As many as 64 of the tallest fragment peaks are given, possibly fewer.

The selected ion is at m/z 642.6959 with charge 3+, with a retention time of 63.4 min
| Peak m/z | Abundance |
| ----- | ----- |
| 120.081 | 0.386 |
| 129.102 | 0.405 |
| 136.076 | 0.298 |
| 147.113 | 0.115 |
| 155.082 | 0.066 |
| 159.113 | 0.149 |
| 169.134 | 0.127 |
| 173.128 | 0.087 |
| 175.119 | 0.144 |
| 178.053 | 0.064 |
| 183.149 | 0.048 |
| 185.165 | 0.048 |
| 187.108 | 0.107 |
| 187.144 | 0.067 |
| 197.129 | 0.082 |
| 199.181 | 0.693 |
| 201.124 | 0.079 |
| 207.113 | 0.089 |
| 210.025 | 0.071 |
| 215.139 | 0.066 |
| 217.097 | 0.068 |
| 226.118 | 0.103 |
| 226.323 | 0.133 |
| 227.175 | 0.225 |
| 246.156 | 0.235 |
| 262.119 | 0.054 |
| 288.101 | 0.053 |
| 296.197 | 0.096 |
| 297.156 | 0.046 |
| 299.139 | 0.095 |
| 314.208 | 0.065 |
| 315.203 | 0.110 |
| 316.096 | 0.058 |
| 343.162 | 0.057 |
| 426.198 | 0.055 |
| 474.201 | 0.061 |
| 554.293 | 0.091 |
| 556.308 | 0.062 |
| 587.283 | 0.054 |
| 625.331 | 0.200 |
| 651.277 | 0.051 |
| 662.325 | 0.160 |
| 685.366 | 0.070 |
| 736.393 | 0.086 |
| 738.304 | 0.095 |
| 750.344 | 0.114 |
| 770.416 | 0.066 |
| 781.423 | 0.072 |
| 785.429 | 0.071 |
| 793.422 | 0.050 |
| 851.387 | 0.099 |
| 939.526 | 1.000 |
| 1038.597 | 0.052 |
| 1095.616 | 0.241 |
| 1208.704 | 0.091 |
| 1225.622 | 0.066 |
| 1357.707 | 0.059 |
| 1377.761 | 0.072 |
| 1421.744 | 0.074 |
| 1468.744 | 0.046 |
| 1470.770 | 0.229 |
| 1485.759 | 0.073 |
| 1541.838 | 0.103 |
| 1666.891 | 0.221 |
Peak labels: 147.11 [y(1)+]; 315.20 [y(3)+]; 939.53 [y(9)+]; 1038.60 [y(10)+]; 1095.62 [y(11)+]; 1208.70 [y(12)+]; 227.18 [b(2)+]; 314.21 [b(3)+]; 129.10 [y(1)-H2O+]; 201.12 [y(2)-NH3+]; 296.20 [b(3)-H2O+]; 199.18 [a(2)+]; 297.16 [internal-PAQ]; 426.20 [internal-PAQE]; 554.29 [internal-PAQEK]; 625.33 [internal-PAQEKA]
Peptide call: IISVSSMLGVPAQEKAPAK (fairly confident)
Mods: none | Calculated monoisotopic mass: 1925.0656 Da | Bonds covered: 8 of 18 | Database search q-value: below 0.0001 | Species: Rattus norvegicus | Precursor neutral mass: 1925.066 Da | Stretches of unproven order: V4-M7, P11-A16, P17-A18

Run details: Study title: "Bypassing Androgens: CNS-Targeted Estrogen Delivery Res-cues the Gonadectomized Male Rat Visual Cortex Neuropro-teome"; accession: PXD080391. The biological material was derived from Rattus norvegicus. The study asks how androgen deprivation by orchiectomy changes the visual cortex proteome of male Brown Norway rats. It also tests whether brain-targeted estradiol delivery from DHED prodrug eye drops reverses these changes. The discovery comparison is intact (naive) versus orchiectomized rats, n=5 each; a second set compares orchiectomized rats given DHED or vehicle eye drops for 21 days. Recorded for this sample: strain: Brown Norway; material: visual cortex. Proteins were proteolysed with trypsin. Measured on Orbitrap Exploris 480.